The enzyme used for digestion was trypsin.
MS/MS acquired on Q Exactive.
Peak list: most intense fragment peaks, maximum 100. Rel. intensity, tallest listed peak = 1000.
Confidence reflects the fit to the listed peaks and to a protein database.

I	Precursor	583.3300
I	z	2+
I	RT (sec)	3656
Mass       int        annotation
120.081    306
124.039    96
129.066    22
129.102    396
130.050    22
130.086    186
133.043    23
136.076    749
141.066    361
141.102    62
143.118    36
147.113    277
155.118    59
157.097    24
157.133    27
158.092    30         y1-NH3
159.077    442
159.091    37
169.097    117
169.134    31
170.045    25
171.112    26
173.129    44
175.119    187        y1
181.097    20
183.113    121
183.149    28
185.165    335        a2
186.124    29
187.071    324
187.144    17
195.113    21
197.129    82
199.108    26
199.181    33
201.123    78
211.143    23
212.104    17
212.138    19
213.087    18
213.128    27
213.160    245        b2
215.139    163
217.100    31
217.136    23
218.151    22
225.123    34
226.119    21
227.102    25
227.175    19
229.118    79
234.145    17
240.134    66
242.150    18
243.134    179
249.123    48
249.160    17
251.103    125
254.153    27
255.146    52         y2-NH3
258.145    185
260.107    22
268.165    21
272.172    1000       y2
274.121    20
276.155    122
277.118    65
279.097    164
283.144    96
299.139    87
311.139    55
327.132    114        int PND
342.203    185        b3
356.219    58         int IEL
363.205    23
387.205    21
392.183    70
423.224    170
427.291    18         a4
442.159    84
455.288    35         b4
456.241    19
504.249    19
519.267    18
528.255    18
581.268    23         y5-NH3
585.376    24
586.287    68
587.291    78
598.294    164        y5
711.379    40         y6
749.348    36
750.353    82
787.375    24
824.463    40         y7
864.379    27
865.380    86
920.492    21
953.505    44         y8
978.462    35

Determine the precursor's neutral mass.
Take the m/z, subtract 1.00728, multiply what remains by 2, and you get 1164.645 Da.

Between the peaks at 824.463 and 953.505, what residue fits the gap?
The residue mass of glutamate (E) is 129.043, which matches the gap of 129.042.

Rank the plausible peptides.
VIELIPNDPR
Confidence in the match: secure
Alternative assignments: none